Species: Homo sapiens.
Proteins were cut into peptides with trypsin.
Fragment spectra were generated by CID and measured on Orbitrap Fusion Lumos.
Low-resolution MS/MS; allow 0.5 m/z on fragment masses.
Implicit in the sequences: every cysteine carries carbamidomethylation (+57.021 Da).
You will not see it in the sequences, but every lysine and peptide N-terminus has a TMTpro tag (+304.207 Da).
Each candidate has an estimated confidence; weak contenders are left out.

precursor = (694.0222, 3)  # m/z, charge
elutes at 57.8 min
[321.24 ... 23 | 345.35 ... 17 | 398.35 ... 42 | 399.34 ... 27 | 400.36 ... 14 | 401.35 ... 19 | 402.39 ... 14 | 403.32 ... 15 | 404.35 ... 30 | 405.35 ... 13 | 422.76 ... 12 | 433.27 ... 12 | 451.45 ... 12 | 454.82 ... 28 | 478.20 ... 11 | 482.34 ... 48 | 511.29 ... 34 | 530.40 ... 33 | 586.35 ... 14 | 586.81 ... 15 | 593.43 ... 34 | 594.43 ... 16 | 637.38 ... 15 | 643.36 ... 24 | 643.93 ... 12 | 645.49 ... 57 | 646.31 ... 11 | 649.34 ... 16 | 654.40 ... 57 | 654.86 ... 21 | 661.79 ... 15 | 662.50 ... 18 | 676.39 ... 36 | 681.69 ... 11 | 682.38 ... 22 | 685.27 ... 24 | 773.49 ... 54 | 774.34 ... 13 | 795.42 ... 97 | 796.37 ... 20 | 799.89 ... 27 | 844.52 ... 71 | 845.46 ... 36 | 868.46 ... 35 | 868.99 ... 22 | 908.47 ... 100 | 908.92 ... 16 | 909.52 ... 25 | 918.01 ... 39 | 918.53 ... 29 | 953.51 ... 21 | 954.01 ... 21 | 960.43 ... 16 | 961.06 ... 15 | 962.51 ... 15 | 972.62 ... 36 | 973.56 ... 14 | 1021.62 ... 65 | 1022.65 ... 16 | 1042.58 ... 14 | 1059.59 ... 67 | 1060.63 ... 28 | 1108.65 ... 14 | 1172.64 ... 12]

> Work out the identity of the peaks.
345.35 y3 | 422.76 y7(2+) | 433.27 b1 | 482.34 y4 | 530.40 y9(2+) | 586.81 y10(2+) | 593.43 b2 | 594.43 b2 isotope | 643.36 y11(2+) | 645.49 y5 | 646.31 y5 isotope | 654.40 b9(2+) | 773.49 y6 | 774.34 y6 isotope | 795.42 b4 | 796.37 b4 isotope | 799.89 b11(2+) | 844.52 y7 | 845.46 y7 isotope | 868.46 b12(2+) | 908.47 b5 | 918.01 b13(2+) | 953.51 b14(2+) | 972.62 y8 | 973.56 y8 isotope | 1021.62 b6 | 1022.65 b6 isotope | 1042.58 y9-NH3 | 1059.59 y9 | 1060.63 y9 isotope | 1108.65 b7 | 1172.64 y10

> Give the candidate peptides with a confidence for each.
QCSDLLSQAQYHVAR
P(correct): 99%

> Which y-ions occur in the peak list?
y3, y4, y5, y6, y7, y8, y9, y10 and y11.

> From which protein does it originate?
RNA polymerase-associated protein CTR9 homolog (CTR9, Q6PD62), residues 816 to 830.

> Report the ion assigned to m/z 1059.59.
At m/z 1059.59: y9, corresponding to the last 9 residues (SQAQYHVAR), charge 1+.

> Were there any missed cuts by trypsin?
It has none.